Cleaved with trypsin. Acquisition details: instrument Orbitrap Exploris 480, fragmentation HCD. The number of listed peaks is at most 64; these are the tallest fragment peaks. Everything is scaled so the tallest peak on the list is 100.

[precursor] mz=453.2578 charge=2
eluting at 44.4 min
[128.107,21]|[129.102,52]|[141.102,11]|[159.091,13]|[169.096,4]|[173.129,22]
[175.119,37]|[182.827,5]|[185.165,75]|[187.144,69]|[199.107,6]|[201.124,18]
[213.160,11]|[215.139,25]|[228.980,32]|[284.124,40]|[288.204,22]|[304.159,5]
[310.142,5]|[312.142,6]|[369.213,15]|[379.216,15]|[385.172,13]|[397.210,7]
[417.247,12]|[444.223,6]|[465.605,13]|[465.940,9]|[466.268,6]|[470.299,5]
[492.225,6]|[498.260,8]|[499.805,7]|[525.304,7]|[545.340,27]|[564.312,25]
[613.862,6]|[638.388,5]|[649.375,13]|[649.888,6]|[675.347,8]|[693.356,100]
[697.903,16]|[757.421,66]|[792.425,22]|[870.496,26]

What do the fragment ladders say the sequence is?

Converting the precursor at m/z 453.2578 (2+) to neutral mass gives 904.501 Da.

y ions: C-terminus first, starting mass water plus a proton (19.018):
y1 175.119: +156.101 = R
y2 304.159: +129.040 = E
y3 417.247: +113.088 = L/I
y4 564.312: +147.065 = F
y5 693.356: +129.044 = E
y6 792.425: +99.069 = V
Subtracting the last y ion from MH+: 113.08 = L/I

For the matched peptide, LVEFLER, the calculated mass is 904.502 Da. The masses do not tell L from I, so that choice is not read from the ladders.

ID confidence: near certain
Marked peaks: 693.356 [y5]; 185.165 [a2]; 175.119 [y1]; 564.312 [y4]; 792.425 [y6]; 417.247 [y3]; 213.160 [b2]; 675.347 [y5-H2O]; 304.159 [y2]